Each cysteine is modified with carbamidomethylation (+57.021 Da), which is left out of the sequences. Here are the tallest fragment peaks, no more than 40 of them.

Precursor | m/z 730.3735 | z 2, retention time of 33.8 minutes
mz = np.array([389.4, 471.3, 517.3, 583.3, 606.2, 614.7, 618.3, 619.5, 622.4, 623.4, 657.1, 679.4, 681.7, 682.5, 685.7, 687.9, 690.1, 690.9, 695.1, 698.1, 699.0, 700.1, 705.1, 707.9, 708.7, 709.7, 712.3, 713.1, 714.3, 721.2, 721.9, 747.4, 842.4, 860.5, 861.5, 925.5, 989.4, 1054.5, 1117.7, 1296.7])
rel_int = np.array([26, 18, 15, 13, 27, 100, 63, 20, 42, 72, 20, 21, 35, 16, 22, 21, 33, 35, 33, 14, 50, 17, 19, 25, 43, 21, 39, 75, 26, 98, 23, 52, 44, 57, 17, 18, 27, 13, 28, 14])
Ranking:
- TLQQELETQNQK (prob. 0.99)
PTMs: none; Monoisotopic mass: 1458.7314 Da; Precursor error: +0.7 ppm; Matched intensity: 44%; Bond coverage: 8 of 11; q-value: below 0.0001; Organism: Canis lupus; Residues the ladder does not order: T1-L2, N10-K12
What each peak is:
ion	m/z
y(3)	389.4
y(4)	517.3
y(5)	618.3
y(6)	747.4
y(7)	860.5
y(8)	989.4
y(9)	1117.7
y(10) 2+	623.4
b(4)	471.3
b(7)	842.4
b(5)-NH3	583.3
b(8)-H2O	925.5
b(9)-NH3	1054.5
b(11)-NH3	1296.7
prec-H2O 2+	721.2
y(5) isotope	619.5
y(7) isotope	861.5

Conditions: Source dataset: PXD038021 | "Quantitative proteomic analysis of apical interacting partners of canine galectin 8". The sample derives from Canis lupus familiaris. Conditions of this sample: treatment: GST-galectin 8 pull-down; extract: apical biotinylation and two-step affinity purification. The sample was digested using trypsin. The instrument was LTQ Orbitrap Elite, and the fragmentation method was CID. MS2 resolution: low (0.5 m/z tolerance).